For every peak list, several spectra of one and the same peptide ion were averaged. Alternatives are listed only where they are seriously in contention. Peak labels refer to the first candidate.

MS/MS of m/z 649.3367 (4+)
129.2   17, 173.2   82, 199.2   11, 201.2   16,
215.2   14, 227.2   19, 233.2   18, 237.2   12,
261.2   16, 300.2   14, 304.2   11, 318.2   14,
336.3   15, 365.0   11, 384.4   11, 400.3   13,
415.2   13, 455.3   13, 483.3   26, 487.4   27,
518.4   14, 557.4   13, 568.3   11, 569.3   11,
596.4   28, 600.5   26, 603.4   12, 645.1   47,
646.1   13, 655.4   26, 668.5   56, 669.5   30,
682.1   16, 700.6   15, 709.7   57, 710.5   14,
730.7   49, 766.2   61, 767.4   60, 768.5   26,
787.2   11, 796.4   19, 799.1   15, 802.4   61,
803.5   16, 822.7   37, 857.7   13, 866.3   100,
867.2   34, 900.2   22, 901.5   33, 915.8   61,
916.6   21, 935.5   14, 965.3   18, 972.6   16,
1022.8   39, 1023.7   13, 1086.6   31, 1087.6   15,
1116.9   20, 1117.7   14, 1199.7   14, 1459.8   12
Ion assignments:
518.4  y4
655.4  y5 +H
802.4  y6 +F
901.5  y7 +V
972.6  y8 +A
1086.6  y9 +N
1199.7  y10 +L
682.1  y11^2+ +Y
455.3  y11^3+
1459.8  y12 +P
730.7  y12^2+
787.2  y13^2+ +L
900.2  y15^2+ +PE
799.1  y20^3+
201.2  b2 +TV
796.4  b7
1117.7  b10-H2O
173.2  a2
568.3  b10^2+ or y14^3+
600.5  y10^2+ or y15^3+
645.1  prec-H2O^4+
803.5  y6 iso1
1087.6  y9 iso1
Match: TVTEDHLPELPYLNAVFHETLR
Est. probability: 0.99
Modified residues: none
Calculated monoisotopic mass: 2593.3177 Da

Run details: Species of origin: Zea mays. The spectra were recorded with HCD fragmentation. MS2 resolution: low (0.5 m/z tolerance).